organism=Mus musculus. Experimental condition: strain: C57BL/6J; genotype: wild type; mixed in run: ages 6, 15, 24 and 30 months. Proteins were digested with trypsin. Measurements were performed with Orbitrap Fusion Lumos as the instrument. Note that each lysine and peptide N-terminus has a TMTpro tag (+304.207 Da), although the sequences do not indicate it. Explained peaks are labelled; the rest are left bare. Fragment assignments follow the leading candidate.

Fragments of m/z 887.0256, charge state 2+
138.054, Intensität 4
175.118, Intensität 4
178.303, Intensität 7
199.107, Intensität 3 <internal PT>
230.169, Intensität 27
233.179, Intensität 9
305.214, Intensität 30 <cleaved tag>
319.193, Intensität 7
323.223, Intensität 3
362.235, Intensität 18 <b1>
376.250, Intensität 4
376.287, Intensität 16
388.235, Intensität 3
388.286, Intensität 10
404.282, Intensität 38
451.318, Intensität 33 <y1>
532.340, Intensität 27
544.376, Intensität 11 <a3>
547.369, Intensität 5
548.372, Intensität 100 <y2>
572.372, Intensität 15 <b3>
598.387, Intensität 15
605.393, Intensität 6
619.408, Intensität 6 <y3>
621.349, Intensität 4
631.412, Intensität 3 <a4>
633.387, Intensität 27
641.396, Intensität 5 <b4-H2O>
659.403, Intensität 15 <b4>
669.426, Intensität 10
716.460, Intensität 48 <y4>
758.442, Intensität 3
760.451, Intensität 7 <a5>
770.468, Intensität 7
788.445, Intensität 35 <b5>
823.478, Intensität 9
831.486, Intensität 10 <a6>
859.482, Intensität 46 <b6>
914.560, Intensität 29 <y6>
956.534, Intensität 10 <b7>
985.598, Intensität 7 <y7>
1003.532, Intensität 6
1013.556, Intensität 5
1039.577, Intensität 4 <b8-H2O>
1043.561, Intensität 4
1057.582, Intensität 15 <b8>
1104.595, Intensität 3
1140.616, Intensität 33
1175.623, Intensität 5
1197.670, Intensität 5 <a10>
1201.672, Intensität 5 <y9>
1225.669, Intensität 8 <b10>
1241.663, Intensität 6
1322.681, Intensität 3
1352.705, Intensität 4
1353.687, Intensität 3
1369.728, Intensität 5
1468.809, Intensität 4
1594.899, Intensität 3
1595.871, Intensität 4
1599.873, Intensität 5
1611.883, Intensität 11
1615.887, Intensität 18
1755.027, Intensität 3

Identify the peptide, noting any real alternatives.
{"GPLSQ[+0.9840]APTPAPK": "99%"}